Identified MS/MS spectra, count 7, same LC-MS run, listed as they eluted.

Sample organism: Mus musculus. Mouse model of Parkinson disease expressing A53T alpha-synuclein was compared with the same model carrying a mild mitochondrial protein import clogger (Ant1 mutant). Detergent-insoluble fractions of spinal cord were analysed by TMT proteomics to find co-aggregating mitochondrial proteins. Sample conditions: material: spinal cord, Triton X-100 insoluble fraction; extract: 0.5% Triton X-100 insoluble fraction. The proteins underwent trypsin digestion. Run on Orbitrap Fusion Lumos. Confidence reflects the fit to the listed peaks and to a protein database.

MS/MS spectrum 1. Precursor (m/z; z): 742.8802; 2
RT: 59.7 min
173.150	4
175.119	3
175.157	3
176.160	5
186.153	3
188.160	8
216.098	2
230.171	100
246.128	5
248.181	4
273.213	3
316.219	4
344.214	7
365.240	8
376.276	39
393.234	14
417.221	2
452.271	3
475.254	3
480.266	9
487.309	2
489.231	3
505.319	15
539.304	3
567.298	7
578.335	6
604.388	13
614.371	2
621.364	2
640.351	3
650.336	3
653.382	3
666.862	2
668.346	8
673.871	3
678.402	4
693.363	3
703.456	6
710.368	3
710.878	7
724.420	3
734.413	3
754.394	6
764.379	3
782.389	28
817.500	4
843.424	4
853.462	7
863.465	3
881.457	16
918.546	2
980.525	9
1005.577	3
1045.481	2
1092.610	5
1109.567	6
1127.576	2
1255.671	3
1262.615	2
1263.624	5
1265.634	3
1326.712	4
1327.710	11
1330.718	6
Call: (+229.16)-NMM(+15.99)GLDSDK(+229.16)
Est. probability: 85%
Modified residues: a TMT 6/10/11-plex tag on the N-terminus, oxidation on M3 and a TMT 6/10/11-plex tag on K9; Formula: C55[13C]8H107N13[15N]2O21S2; Matched intensity: 38%; Residues whose order the peaks leave open: G4-L5, S7-D8
Matched peaks:
173.150	4 = ?
175.119	3 = ?
175.157	3 = ?
176.160	5 = ?
186.153	3 = ?
188.160	8 = ?
216.098	2 = ?
230.171	100 = whole tag
246.128	5 = ?
248.181	4 = ?
273.213	3 = ?
316.219	4 = a1+
344.214	7 = b1+
365.240	8 = ?
376.276	39 = y1+
393.234	14 = ?
417.221	2 = ?
452.271	3 = ?
475.254	3 = b2+
480.266	9 = ?
487.309	2 = ?
489.231	3 = ?
505.319	15 = ?
539.304	3 = ?
567.298	7 = ?
578.335	6 = y3+
604.388	13 = ?
614.371	2 = ?
621.364	2 = ?
640.351	3 = ?
650.336	3 = ?
653.382	3 = ?
666.862	2 = ?
668.346	8 = ?
673.871	3 = ?
678.402	4 = ?
693.363	3 = y4+
703.456	6 = ?
710.368	3 = ?
710.878	7 = precursor-CH4SO++
724.420	3 = ?
734.413	3 = ?
754.394	6 = ?
764.379	3 = ?
782.389	28 = ?
817.500	4 = ?
843.424	4 = b6-CH4SO+
853.462	7 = ?
863.465	3 = y6+
881.457	16 = ?
918.546	2 = ?
980.525	9 = ?
1005.577	3 = ?
1045.481	2 = b8-CH4SO+
1092.610	5 = ?
1109.567	6 = ?
1127.576	2 = ?
1255.671	3 = ?
1262.615	2 = ?
1263.624	5 = ?
1265.634	3 = ?
1326.712	4 = ?
1327.710	11 = ?
1330.718	6 = ?
Apparently also in the isolation window: (+229.16)-YSSTNVVEK(+229.16)/2 at m/z 742.92, with 480.27 b2+; 505.32 y2+; 567.30 b3+; 604.39 y3+; 668.35 b4+; 703.46 y4+; 782.39 b5+; 817.50 y5+; 881.46 b6+; 918.55 y6+; 980.53 b7+; 1005.58 y7+; 1092.61 y8+; 1109.57 b8+

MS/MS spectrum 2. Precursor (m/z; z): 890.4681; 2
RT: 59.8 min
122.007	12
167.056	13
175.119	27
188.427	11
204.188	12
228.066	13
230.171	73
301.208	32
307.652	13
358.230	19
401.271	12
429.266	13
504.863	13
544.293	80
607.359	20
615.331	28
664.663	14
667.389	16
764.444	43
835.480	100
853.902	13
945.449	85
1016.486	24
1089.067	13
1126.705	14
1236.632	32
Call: (+229.16)-AGADAASGDAPPPALGGR
Est. probability: 99%
Modified residues: a TMT 6/10/11-plex tag on the N-terminus; Formula: C72[13C]4H123N22[15N]O26; Matched intensity: 78%; Residues whose order the peaks leave open: A6-D9, P12-G17
Matched peaks:
122.007	12 = ?
167.056	13 = ?
175.119	27 = y1+
188.427	11 = ?
204.188	12 = ?
228.066	13 = ?
230.171	73 = whole tag
301.208	32 = b1+
307.652	13 = ?
358.230	19 = b2+
401.271	12 = a3+
429.266	13 = b3+
504.863	13 = ?
544.293	80 = b4+
607.359	20 = ?
615.331	28 = b5+
664.663	14 = ?
667.389	16 = y7+
764.444	43 = y8+
835.480	100 = y9+
853.902	13 = ?
945.449	85 = b9+
1016.486	24 = b10+
1089.067	13 = ?
1126.705	14 = ?
1236.632	32 = y14+

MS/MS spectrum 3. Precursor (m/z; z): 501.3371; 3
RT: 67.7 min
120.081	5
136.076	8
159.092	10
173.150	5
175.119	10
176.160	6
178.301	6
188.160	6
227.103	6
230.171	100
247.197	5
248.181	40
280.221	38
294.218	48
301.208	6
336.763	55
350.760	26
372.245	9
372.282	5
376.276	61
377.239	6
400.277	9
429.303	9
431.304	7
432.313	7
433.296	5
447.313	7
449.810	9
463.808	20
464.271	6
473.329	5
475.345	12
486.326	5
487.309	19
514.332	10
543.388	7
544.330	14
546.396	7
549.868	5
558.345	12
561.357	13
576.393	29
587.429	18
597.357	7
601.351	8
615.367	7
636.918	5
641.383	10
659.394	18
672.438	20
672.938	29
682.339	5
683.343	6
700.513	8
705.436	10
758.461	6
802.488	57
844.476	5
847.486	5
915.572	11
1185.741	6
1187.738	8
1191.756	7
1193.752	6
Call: (+229.16)-K(+229.16)IPETVK(+229.16)
Est. probability: 99%
Modified residues: a TMT 6/10/11-plex tag on the N-terminus, a TMT 6/10/11-plex tag on K1 and a TMT 6/10/11-plex tag on K7; Formula: C61[13C]12H127N12[15N]3O17; Matched intensity: 44%; Residues whose order the peaks leave open: none
Matched peaks:
120.081	5 = ?
136.076	8 = ?
159.092	10 = ?
173.150	5 = ?
175.119	10 = ?
176.160	6 = ?
178.301	6 = ?
188.160	6 = ?
227.103	6 = ?
230.171	100 = whole tag
247.197	5 = ?
248.181	40 = ?
280.221	38 = ?
294.218	48 = b1++
301.208	6 = ?
336.763	55 = ?
350.760	26 = b2++
372.245	9 = ?
372.282	5 = ?
376.276	61 = y1+
377.239	6 = ?
400.277	9 = ?
429.303	9 = ?
431.304	7 = ?
432.313	7 = ?
433.296	5 = ?
447.313	7 = ?
449.810	9 = ?
463.808	20 = b4++
464.271	6 = ?
473.329	5 = ?
475.345	12 = y2+
486.326	5 = ?
487.309	19 = ?
514.332	10 = b5++
543.388	7 = ?
544.330	14 = ?
546.396	7 = ?
549.868	5 = ?
558.345	12 = ?
561.357	13 = ?
576.393	29 = y3+
587.429	18 = b1+
597.357	7 = ?
601.351	8 = ?
615.367	7 = ?
636.918	5 = ?
641.383	10 = ?
659.394	18 = ?
672.438	20 = ?
672.938	29 = ?
682.339	5 = ?
683.343	6 = ?
700.513	8 = b2+
705.436	10 = y4+
758.461	6 = ?
802.488	57 = y5+
844.476	5 = ?
847.486	5 = ?
915.572	11 = y6+
1185.741	6 = ?
1187.738	8 = ?
1191.756	7 = ?
1193.752	6 = ?

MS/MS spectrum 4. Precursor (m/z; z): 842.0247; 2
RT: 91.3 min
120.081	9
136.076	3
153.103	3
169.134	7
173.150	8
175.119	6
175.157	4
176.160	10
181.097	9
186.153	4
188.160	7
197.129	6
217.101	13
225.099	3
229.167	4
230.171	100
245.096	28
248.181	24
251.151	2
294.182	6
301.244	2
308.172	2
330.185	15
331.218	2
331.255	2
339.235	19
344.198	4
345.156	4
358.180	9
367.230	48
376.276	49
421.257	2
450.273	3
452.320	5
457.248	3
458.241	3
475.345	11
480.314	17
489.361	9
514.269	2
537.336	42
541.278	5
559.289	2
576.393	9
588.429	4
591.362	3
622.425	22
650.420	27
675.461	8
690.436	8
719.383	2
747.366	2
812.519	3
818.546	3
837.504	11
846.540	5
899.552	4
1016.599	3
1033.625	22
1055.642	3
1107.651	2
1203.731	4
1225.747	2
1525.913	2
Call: (+229.16)-HLGLPVFNTVK(+229.16)
Est. probability: 99%
Modified residues: a TMT 6/10/11-plex tag on the N-terminus and a TMT 6/10/11-plex tag on K11; Formula: C74[13C]8H133N17[15N]2O18; Matched intensity: 66%; Residues whose order the peaks leave open: P5-V6
Matched peaks:
120.081	9 = imm(F)
136.076	3 = ?
153.103	3 = ?
169.134	7 = int(PV-CO)
173.150	8 = ?
175.119	6 = ?
175.157	4 = ?
176.160	10 = ?
181.097	9 = ?
186.153	4 = ?
188.160	7 = ?
197.129	6 = int(PV)
217.101	13 = ?
225.099	3 = ?
229.167	4 = ?
230.171	100 = whole tag
245.096	28 = ?
248.181	24 = ?
251.151	2 = ?
294.182	6 = ?
301.244	2 = ?
308.172	2 = ?
330.185	15 = ?
331.218	2 = ?
331.255	2 = ?
339.235	19 = a1+
344.198	4 = int(PVF)
345.156	4 = ?
358.180	9 = ?
367.230	48 = b1+
376.276	49 = y1+
421.257	2 = ?
450.273	3 = ?
452.320	5 = a2+
457.248	3 = ?
458.241	3 = int(PVFN)
475.345	11 = y2+
480.314	17 = b2+
489.361	9 = ?
514.269	2 = ?
537.336	42 = b3+
541.278	5 = ?
559.289	2 = int(PVFNT)
576.393	9 = y3+
588.429	4 = ?
591.362	3 = ?
622.425	22 = a4+
650.420	27 = b4+
675.461	8 = ?
690.436	8 = y4+
719.383	2 = ?
747.366	2 = ?
812.519	3 = ?
818.546	3 = a6+
837.504	11 = y5+
846.540	5 = b6+
899.552	4 = ?
1016.599	3 = y7-NH3+
1033.625	22 = y7+
1055.642	3 = ?
1107.651	2 = b8+
1203.731	4 = y9+
1225.747	2 = ?
1525.913	2 = ?

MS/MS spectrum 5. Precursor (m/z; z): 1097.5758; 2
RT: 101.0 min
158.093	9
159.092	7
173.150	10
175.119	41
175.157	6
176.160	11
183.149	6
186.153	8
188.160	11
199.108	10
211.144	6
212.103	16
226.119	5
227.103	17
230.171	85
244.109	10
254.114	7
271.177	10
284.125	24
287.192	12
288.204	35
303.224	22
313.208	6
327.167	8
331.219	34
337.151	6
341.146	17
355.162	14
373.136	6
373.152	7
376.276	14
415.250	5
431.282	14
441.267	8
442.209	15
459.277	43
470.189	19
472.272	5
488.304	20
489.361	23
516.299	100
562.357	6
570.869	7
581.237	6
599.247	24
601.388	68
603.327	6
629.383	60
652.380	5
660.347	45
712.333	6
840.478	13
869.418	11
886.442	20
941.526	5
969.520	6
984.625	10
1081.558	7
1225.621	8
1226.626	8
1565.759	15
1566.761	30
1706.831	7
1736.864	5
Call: (+229.16)-TQGLPNEEPLPEGWEIR
Est. probability: 99%
Modified residues: a TMT 6/10/11-plex tag on the N-terminus; Formula: C95[13C]4H153N24[15N]O31; Matched intensity: 78%; Residues whose order the peaks leave open: P5-N6, E8-L10, P11-E12, W14-E15
Matched peaks:
158.093	9 = y1-NH3+
159.092	7 = imm(W)
173.150	10 = ?
175.119	41 = y1+
175.157	6 = ?
176.160	11 = ?
183.149	6 = int(LP-CO)
186.153	8 = ?
188.160	11 = ?
199.108	10 = int(EP-CO)
211.144	6 = int(LP)
212.103	16 = int(PN)
226.119	5 = ?
227.103	17 = int(EP)
230.171	85 = whole tag
244.109	10 = int(GW)
254.114	7 = ?
271.177	10 = y2-NH3+
284.125	24 = int(PEG)
287.192	12 = ?
288.204	35 = y2+
303.224	22 = a1+
313.208	6 = ?
327.167	8 = ?
331.219	34 = b1+
337.151	6 = ?
341.146	17 = int(PNE)
355.162	14 = ?
373.136	6 = int(NEE)
373.152	7 = int(EGW)
376.276	14 = ?
415.250	5 = ?
431.282	14 = a2+
441.267	8 = b2-H2O+
442.209	15 = ?
459.277	43 = b2+
470.189	19 = int(PNEE)
472.272	5 = ?
488.304	20 = a3+
489.361	23 = ?
516.299	100 = b3+
562.357	6 = ?
570.869	7 = ?
581.237	6 = ?
599.247	24 = int(PEGWE)
601.388	68 = a4+
603.327	6 = y4+
629.383	60 = b4+
652.380	5 = ?
660.347	45 = y5+
712.333	6 = int(PEGWEI)
840.478	13 = b6+
869.418	11 = y7-NH3+
886.442	20 = y7+
941.526	5 = a7+
969.520	6 = b7+
984.625	10 = ?
1081.558	7 = ?
1225.621	8 = y10+
1226.626	8 = y10+ isotope
1565.759	15 = y13+
1566.761	30 = ?
1706.831	7 = ?
1736.864	5 = ?

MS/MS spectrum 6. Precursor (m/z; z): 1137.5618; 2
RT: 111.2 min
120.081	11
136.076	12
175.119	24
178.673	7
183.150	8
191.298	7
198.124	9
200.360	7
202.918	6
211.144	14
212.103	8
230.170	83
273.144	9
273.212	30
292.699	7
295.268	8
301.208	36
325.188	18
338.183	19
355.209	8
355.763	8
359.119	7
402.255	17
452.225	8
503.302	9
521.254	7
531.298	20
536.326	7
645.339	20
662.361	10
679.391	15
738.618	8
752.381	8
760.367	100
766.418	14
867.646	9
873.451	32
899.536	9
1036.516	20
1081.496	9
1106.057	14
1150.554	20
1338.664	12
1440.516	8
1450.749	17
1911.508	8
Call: (+229.16)-ATENDIYNFFSPLNPM(+15.99)R
Est. probability: 99%
Modified residues: a TMT 6/10/11-plex tag on the N-terminus and oxidation on M16; Formula: C99[13C]4H153N24[15N]O31S; Matched intensity: 73%; Residues whose order the peaks leave open: F9-M16
Matched peaks:
120.081	11 = imm(F)
136.076	12 = imm(Y)
175.119	24 = y1+
178.673	7 = ?
183.150	8 = int(PL-CO)
191.298	7 = ?
198.124	9 = ?
200.360	7 = ?
202.918	6 = ?
211.144	14 = int(PL)
212.103	8 = int(NP)
230.170	83 = whole tag
273.144	9 = ?
273.212	30 = a1+
292.699	7 = ?
295.268	8 = ?
301.208	36 = b1+
325.188	18 = int(PLN)
338.183	19 = ?
355.209	8 = y3-CH4SO+
355.763	8 = ?
359.119	7 = int(END)
402.255	17 = b2+
452.225	8 = ?
503.302	9 = a3+
521.254	7 = ?
531.298	20 = b3+
536.326	7 = ?
645.339	20 = b4+
662.361	10 = ?
679.391	15 = y6-CH4SO+
738.618	8 = ?
752.381	8 = ?
760.367	100 = b5+
766.418	14 = y7-CH4SO+
867.646	9 = ?
873.451	32 = b6+
899.536	9 = ?
1036.516	20 = b7+
1081.496	9 = ?
1106.057	14 = ?
1150.554	20 = b8+
1338.664	12 = ?
1440.516	8 = ?
1450.749	17 = y12-CH4SO+
1911.508	8 = ?

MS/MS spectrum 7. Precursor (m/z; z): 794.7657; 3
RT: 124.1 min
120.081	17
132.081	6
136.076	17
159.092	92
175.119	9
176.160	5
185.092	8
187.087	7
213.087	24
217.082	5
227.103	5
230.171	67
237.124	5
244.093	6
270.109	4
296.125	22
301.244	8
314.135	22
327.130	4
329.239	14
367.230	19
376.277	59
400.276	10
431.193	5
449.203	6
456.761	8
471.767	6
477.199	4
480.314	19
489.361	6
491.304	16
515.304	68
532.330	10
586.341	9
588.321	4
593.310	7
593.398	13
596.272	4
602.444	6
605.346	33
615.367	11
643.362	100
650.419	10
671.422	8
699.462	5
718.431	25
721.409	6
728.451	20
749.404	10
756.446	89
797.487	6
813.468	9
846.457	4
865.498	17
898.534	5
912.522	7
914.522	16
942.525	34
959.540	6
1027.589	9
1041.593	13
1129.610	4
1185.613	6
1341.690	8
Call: (+229.16)-VADQLWVPDTYFLNDK(+229.16)
Est. probability: 99%
Modified residues: a TMT 6/10/11-plex tag on the N-terminus and a TMT 6/10/11-plex tag on K16; Formula: C106[13C]8H170N22[15N]2O31; Matched intensity: 75%; Residues whose order the peaks leave open: P8-D9, T10-Y11
Matched peaks:
120.081	17 = imm(F)
132.081	6 = ?
136.076	17 = imm(Y)
159.092	92 = imm(W)
175.119	9 = ?
176.160	5 = ?
185.092	8 = int(PD-CO)
187.087	7 = ?
213.087	24 = int(PD)
217.082	5 = int(DT)
227.103	5 = ?
230.171	67 = whole tag
237.124	5 = ?
244.093	6 = int(DQ)
270.109	4 = ?
296.125	22 = int(PDT-H2O)
301.244	8 = a1+
314.135	22 = int(PDT)
327.130	4 = ?
329.239	14 = b1+
367.230	19 = ?
376.277	59 = y1+
400.276	10 = b2+
431.193	5 = ?
449.203	6 = ?
456.761	8 = ?
471.767	6 = ?
477.199	4 = int(PDTY)
480.314	19 = ?
489.361	6 = ?
491.304	16 = y2+
515.304	68 = b3+
532.330	10 = ?
586.341	9 = ?
588.321	4 = y3-NH3+
593.310	7 = ?
593.398	13 = ?
596.272	4 = ?
602.444	6 = ?
605.346	33 = y3+
615.367	11 = a4+
643.362	100 = b4+
650.419	10 = ?
671.422	8 = ?
699.462	5 = ?
718.431	25 = y4+
721.409	6 = ?
728.451	20 = a5+
749.404	10 = ?
756.446	89 = b5+
797.487	6 = ?
813.468	9 = ?
846.457	4 = ?
865.498	17 = y5+
898.534	5 = ?
912.522	7 = ?
914.522	16 = ?
942.525	34 = b6+
959.540	6 = ?
1027.589	9 = ?
1041.593	13 = b7+
1129.610	4 = y7+
1185.613	6 = ?
1341.690	8 = y9+
Apparently also in the isolation window: (+229.16)-HILGFDTGDAVLNEAAQILR/3 at m/z 794.77, with 175.12 y1+; 480.31 b2+; 593.40 b3+; 650.42 b4+; 671.42 y6+; 797.49 b5+; 912.52 b6+; 1027.59 y9+; 1185.61 b9+